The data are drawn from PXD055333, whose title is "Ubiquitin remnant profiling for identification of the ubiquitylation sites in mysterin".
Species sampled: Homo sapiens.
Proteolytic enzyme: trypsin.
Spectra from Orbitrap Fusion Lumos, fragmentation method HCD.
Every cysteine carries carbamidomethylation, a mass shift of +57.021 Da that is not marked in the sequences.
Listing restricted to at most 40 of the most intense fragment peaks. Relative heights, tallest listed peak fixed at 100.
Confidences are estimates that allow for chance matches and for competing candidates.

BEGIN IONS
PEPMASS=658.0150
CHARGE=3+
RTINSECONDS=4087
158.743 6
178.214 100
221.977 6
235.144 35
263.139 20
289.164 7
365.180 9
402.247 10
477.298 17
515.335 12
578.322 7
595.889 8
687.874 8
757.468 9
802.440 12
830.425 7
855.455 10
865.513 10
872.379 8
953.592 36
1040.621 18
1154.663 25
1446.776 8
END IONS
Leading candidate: VYYTAGYNSPVK[+114.0429]LLNR - firm, 99%
Calculated mass: 1971.0214 Da | Backbone bonds with an ion: 9 of 15 | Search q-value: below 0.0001 | Source protein: Heme-binding protein 2 (HEBP2, Q9Y5Z4) | Position in protein: 173-188 | Taxon: Homo sapiens
Matched peaks: 235.144 is a2, 263.139 is b2, 289.164 is y2, 402.247 is y3, 477.298 is y7++, 515.335 is y4, 687.874 is y11++, 757.468 is y5, 855.455 is y14++, 953.592 is y7, 1040.621 is y8, 1154.663 is y9